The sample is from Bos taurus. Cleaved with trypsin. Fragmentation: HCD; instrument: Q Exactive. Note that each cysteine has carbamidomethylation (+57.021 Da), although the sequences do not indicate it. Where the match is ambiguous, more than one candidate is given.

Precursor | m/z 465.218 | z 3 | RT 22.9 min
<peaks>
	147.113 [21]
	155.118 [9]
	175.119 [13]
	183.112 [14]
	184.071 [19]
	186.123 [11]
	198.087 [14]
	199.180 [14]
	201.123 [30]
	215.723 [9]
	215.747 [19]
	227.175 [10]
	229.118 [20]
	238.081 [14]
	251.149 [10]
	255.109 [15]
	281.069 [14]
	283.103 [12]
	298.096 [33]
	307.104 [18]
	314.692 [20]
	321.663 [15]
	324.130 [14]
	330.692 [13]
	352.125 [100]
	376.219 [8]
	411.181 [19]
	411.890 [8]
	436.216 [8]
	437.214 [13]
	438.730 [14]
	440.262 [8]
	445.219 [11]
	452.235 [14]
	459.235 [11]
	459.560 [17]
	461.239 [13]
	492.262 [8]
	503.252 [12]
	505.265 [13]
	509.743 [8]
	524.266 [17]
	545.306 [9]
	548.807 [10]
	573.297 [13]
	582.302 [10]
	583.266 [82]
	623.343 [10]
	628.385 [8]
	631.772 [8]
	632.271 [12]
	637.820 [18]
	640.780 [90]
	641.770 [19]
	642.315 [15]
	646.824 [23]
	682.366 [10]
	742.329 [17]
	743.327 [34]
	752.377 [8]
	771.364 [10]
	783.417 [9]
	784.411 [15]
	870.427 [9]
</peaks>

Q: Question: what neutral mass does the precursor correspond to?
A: A neutral mass of 1392.632 Da follows from (m/z − 1.00728) × 3.

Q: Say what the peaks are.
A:
175.12: y1
330.69: y5^2
438.73: y7^2
503.25: y8^2
583.27: y9^2
640.78: y10^2
229.12: b2
631.77: y10-H2O^2
632.27: y10-NH3^2
201.12: a2

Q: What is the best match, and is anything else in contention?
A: LDCETDREISR
Certainty: high, 99%
Probably mixed in: CHLLVEHETQK/3 at m/z 465.24, with y1 147.11, b2 298.10, y3 376.22, b3 411.18, y4 505.27, b4 524.27, b6 752.38, y6 771.36, y7 870.43